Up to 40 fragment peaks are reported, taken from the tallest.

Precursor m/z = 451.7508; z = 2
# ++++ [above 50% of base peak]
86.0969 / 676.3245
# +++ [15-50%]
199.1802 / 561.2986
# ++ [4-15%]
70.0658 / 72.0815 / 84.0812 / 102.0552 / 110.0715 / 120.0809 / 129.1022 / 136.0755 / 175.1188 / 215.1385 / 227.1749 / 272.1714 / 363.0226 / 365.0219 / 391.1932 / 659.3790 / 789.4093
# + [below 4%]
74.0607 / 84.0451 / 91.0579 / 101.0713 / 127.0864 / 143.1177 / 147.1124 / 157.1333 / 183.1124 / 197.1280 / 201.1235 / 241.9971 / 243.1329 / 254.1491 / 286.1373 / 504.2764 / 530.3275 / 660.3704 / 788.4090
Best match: LLDGLSER
Conf.: 99%
Precursor mass error: +0.2 ppm
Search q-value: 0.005
From protein: 3'(2'),5'-bisphosphate nucleotidase CysQ (cysQ, A0A069Q128)
Residues: 173-180
Protein's organism: Pseudomonas aeruginosa
Assignments: [(175.1188, "y1"), (391.1932, "y3"), (504.2764, "y4"), (561.2986, "y5"), (676.3245, "y6"), (789.4093, "y7"), (227.1749, "b2"), (199.1802, "a2"), (183.1124, "LS-H2O internal"), (201.1235, "LS internal"), (286.1373, "LDG internal"), (84.0451, "Imm-E-H2O"), (86.0969, "Imm-L/I"), (102.0552, "Imm-E")]

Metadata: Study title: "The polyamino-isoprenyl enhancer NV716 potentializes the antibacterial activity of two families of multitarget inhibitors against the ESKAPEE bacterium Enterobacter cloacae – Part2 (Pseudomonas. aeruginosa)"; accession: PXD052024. Species: Pseudomonas aeruginosa BWHPSA046. Experimental condition: strain: PAO1; material: total cell lysate; extract: streptavidin enrichment of desthiobiotin-clicked proteins. Protease for the digest: trypsin. Mass spectrometer: Q Exactive Plus. Note that fragments of known charge are reported as if singly charged.